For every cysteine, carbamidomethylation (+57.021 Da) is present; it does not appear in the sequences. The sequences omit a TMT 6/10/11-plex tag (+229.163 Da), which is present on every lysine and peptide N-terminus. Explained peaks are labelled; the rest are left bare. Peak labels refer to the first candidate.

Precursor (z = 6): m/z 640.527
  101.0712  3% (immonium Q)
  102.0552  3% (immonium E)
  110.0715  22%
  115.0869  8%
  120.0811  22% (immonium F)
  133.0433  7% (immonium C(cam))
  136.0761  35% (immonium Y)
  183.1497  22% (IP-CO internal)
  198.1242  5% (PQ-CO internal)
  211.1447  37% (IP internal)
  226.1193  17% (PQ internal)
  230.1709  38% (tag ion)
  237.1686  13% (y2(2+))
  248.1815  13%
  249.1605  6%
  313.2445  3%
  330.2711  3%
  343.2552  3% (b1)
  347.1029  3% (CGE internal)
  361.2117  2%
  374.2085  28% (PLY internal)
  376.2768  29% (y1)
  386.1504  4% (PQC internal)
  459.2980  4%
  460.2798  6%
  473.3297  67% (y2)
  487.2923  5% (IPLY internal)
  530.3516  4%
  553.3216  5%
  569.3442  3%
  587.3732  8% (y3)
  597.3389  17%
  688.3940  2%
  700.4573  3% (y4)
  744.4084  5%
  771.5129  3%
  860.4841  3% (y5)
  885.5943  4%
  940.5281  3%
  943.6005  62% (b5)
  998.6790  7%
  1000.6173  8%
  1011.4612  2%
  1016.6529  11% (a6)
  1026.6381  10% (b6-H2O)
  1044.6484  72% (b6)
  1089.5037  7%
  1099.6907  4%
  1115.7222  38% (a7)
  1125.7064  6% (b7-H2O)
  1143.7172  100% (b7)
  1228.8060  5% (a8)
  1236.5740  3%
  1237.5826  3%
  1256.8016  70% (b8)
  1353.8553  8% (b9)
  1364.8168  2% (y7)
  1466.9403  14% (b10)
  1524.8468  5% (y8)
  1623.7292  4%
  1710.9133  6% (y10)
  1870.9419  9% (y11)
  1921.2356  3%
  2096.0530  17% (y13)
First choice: LKAGDTVIPLYIPQCGECKFCLNPK
Assignment confidence: 99%
PTMs: only the fixed ones
Chemical formula: C162[13C]16H289N37[15N]4O45S3
Intensity explained: 84%
Bonds covered: 17 of 24
Protein's organism: Homo sapiens
Residues the ladder does not order: K2-D5, Y11-I12, P13-Q14, G16-E17, K19-F20

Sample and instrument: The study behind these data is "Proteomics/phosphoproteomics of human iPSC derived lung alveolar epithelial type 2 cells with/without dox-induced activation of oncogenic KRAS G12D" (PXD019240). Sample from Homo sapiens. Recorded for this sample: strain: iPSC line with NKX2-1 GFP and SFTPC tdTomato reporters; material: iPSC-derived alveolar epithelial type 2 cells; genotype: doxycycline-inducible KRAS G12D in AAVS1; extract: whole proteome; tmt mix: doxycycline vs vehicle. The proteins underwent trypsin digestion. Data acquired on Q Exactive HF-X. Note that fragments of known charge are reported as if singly charged.